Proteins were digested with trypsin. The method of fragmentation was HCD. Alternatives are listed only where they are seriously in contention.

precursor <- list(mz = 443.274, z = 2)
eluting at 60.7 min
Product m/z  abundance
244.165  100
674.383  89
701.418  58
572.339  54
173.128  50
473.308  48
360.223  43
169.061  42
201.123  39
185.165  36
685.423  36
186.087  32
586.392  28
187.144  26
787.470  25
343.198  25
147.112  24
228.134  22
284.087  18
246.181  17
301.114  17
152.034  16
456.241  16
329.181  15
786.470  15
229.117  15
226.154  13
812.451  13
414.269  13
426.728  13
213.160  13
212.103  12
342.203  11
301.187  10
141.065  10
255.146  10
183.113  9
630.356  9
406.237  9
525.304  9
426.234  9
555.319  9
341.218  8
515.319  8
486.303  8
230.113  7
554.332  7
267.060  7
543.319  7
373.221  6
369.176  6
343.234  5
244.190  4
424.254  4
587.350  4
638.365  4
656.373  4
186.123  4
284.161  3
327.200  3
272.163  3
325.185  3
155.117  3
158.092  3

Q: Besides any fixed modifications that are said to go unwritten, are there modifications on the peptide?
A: No modifications to list.

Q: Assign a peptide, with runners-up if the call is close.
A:
1. VTIGTAVPK (99%)

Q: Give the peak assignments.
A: y1 +K 147.112 | y2 +P 244.165 | y3 +V 343.234 | y4 +A 414.269 | y5 +T 515.319 | y6 +G 572.339 | y7 +I 685.423 | y8 +T 786.470 | b2 +VT 201.123 | y2-H2O 226.154 | y6-H2O 554.332 | b2-H2O 183.113 | b6-H2O 525.304 | a2 173.128 | internal-GTA-H2O 212.103 | internal-GTA 230.113 | internal-GTAV 329.181 | internal-IGTA 343.198
Looks chimeric with: GQDIINVK/2 at m/z 443.75, with b2 186.087 | y2 246.181 | b3 301.114 | y3 360.223 | y4 473.308 | y5 586.392 | y6 701.418